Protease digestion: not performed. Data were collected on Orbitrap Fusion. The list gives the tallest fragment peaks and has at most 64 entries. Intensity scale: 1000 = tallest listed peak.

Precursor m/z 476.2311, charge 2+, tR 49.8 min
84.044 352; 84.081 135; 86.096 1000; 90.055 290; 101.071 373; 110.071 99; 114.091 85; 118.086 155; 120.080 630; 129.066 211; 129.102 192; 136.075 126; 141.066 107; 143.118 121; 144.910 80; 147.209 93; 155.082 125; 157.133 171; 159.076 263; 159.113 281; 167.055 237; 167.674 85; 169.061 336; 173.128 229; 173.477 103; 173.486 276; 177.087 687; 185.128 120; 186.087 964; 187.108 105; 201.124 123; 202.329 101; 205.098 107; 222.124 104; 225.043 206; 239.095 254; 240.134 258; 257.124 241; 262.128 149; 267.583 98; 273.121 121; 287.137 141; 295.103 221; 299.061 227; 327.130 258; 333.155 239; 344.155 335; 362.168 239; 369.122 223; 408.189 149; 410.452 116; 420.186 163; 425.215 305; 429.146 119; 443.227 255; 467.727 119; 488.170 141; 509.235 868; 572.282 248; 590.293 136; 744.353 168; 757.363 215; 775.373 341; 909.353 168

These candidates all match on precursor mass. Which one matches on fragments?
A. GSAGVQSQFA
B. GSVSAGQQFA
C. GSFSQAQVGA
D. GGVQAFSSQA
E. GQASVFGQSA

E
Match counts for b and y ions: 2 for A, 1 for B, 1 for C, 1 for D and 10 for E.

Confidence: firm, 99%
Identified fragments:
y1	90.06
y2	177.09
y4	362.17
y5	509.24
b2	186.09
b3	257.12
b4	344.16
b5	443.23
b6	590.29
b8	775.37
y2-H2O	159.08
y3-H2O	287.14
b2-NH3	169.06
b4-NH3	327.13
b5-H2O	425.22
b6-H2O	572.28
b8-H2O	757.36
int. SV-CO	159.11
int. SV	187.11
int. FG	205.10
int. GQS	273.12
int. FGQ	333.16
int. FGQS	420.19
immonium Q-NH3	84.04
immonium Q	101.07
immonium F	120.08